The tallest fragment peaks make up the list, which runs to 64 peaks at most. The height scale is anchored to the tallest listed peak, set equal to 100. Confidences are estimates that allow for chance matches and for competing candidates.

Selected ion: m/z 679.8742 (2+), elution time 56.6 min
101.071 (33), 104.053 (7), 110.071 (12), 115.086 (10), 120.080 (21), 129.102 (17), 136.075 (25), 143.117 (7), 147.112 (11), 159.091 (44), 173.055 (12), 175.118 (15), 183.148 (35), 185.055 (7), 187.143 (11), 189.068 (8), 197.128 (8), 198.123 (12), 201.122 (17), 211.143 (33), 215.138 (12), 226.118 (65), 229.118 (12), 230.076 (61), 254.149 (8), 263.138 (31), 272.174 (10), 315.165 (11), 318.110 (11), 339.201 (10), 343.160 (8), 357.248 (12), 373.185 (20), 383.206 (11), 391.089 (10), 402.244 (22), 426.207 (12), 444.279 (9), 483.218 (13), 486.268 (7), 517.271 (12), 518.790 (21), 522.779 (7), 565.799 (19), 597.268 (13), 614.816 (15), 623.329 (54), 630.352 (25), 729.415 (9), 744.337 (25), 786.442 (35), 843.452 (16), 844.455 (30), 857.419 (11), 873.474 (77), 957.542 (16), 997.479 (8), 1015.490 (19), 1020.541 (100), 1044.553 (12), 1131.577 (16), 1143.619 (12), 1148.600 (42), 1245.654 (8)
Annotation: 101.071 [Imm-Q]; 120.080 [Imm-F]; 175.118 [y1]; 183.148 [a2]; 198.123 [internal PQ-CO]; 201.122 [internal LD-CO]; 211.143 [b2]; 226.118 [internal PQ]; 229.118 [internal LD]; 339.201 [b3]; 343.160 [internal DQV]; 373.185 [internal PQF]; 402.244 [y3]; 486.268 [b4]; 517.271 [y4]; 565.799 [y10-H2O++]; 614.816 [y11-NH3++]; 623.329 [y11++]; 630.352 [y5]; 729.415 [y6]; 786.442 [y7]; 873.474 [y8]; 1020.541 [y9]; 1131.577 [y10-NH3]; 1148.600 [y10]; 1245.654 [y11]
Likeliest peptide: LPQFSGVLDQVR
Reliability: near certain
Alternatives: none close
PTMs: none | Precursor error: -1.1 ppm | Bond coverage: 10 of 11 | Precursor neutral mass: 1357.734 Da | Order not fixed by the main ion series: Q10-V11

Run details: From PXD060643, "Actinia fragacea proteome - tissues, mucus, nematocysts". Sample source (organism): Actinia fragacea. Digestion: trypsin. Fragment spectra were generated by HCD and measured on Q Exactive HF.